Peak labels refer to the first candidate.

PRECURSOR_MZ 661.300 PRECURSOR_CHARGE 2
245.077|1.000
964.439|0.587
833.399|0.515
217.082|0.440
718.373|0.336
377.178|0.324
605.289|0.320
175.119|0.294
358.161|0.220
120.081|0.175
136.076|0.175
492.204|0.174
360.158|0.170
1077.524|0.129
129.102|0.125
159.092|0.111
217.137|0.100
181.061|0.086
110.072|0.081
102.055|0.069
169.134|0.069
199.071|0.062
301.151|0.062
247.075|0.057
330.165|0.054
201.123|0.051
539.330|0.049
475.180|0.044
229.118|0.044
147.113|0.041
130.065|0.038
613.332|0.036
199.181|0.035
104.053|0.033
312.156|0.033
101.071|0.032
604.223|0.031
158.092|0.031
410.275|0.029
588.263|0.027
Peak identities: y1 at 175.119 | y3 at 377.178 | y4 at 492.204 | y5 at 605.289 | y6 at 718.373 | y7 at 833.399 | y8 at 964.439 | y9 at 1077.524 | b2 at 245.077 | b3 at 358.161 | b5 at 604.223 | y1-NH3 at 158.092 | y4-NH3 at 475.180 | y5-NH3 at 588.263 | a2 at 217.082 | a3 at 330.165 | internal DI-CO at 201.123 | internal DI at 229.118 | internal MD at 247.075 | internal IMD at 360.158 | imm(E) at 102.055 | imm(M) at 104.053
Likeliest peptide: DEIMDIIDSDR 0.99
Modifications: none
Formula: C53H88N14O23S
Backbone bonds with an ion: 8 of 10
Observed mass: 1320.585 Da
Order taken from the database: D1-E2, S9-D10

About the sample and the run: Sample from Drosophila melanogaster. Proteolysis: trypsin. How were the spectra acquired? On Q Exactive, using HCD.